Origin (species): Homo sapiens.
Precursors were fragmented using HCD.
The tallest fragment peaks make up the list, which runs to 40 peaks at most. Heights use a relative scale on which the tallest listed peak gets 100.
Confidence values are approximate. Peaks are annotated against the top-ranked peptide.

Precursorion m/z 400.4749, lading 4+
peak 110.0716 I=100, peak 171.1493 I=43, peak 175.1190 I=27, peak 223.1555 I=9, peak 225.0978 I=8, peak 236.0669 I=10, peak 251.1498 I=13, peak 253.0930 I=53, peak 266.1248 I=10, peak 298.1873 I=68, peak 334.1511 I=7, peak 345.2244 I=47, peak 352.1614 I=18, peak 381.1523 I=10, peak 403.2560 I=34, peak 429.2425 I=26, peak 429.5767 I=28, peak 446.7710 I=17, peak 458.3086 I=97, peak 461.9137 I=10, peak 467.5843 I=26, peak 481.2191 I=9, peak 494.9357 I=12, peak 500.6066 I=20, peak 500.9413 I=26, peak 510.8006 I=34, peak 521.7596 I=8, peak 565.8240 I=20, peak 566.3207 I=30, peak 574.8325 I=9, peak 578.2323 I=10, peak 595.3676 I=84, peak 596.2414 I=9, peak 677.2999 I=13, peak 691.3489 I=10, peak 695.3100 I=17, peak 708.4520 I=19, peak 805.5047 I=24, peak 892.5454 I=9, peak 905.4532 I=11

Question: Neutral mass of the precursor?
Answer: Result 1597.870 Da; calc: (m/z − 1.00728) × 4.

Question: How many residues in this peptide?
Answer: Length: 15 residues.

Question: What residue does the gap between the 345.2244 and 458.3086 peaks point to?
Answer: The gap amounts to 113.0842; the matching residue is leucine or isoleucine (L/I) at residue mass 113.0841.

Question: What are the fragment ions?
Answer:
mz,ion
175.1190,y(1)
345.2244,y(3)
458.3086,y(4)
595.3676,y(5)
298.1873,y(5) 2+
708.4520,y(6)
805.5047,y(7)
403.2560,y(7) 2+
446.7710,y(8) 2+
510.8006,y(10) 2+
574.8325,y(11) 2+
429.2425,y(12) 3+
467.5843,y(13) 3+
500.6066,y(14) 3+
565.8240,y(11)-H2O 2+
566.3207,y(11)-NH3 2+
171.1493,a(2)
223.1555,internal LH-CO
225.0978,internal DH-CO
251.1498,internal LH
253.0930,internal DH
266.1248,internal HQ
352.1614,internal VDH
381.1523,internal DHQ
110.0716,Imm-H
429.5767,y(12) 3+ iso1
500.9413,y(14) 3+ iso1

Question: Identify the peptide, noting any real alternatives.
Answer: VVDHQGASPLHLAVR - 0.99